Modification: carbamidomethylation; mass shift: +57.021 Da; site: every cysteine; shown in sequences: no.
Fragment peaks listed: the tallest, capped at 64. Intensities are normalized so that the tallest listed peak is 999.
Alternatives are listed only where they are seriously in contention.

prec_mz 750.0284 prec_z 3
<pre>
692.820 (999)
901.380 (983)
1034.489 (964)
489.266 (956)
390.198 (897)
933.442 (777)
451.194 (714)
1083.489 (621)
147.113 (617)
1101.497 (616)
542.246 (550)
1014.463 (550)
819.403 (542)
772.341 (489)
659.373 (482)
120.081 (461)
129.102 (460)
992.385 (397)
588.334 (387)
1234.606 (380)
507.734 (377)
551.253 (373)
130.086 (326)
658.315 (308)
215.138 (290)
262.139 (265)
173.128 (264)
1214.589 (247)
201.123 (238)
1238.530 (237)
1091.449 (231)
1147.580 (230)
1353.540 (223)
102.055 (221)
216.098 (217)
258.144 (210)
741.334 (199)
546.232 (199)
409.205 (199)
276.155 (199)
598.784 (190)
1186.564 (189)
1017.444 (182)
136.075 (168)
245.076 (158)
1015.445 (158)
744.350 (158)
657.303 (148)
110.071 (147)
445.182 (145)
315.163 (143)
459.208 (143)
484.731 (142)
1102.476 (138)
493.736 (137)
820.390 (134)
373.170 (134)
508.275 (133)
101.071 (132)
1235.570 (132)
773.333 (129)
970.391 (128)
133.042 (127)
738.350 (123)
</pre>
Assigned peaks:
147.113	y1
276.155	y2
390.198	y3
489.266	y4
588.334	y5
659.373	y6
819.403	y7
933.442	y8
1034.489	y9
1147.580	y10
1234.606	y11
459.208	b4
772.341	b7
901.380	b8
451.194	b8^2+
1014.463	b9
507.734	b9^2+
1101.497	b10
551.253	b10^2+
1214.589	b11
658.315	b12^2+
129.102	y1-H2O
130.086	y1-NH3
258.144	y2-H2O
373.170	y3-NH3
1083.489	b10-H2O
542.246	b10-H2O^2+
598.784	b11-H2O^2+
744.350	parent-NH3^3+
173.128	int. LS-CO
201.123	int. LS
215.138	int. LT
216.098	int. TN
245.076	int. DE
445.182	int. NCAV
102.055	immonium E
133.042	immonium C(cam)
Best hit: AARCPTDELSLTNCAVVNEK
Confidence: 99%
Competing matches: -
Modifications: only the fixed ones
Elemental formula: C91H154N28O34S2
Mass error: +0.4 ppm
Backbone bonds with an ion: 14 of 19
Organism: Homo sapiens
Termini: one end was not made by the enzyme
Residues whose order the peaks leave open: A1-C4, P5-D7

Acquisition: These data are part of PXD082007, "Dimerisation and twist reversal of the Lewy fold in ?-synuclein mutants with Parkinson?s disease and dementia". Sampled organism(s): Homo sapiens. Recorded for this sample: material: brain; extract: sarkosyl-insoluble fraction; method: label-free LC-MS/MS, Q Exactive Plus. The sample was digested using trypsin. The fragmentation method was HCD.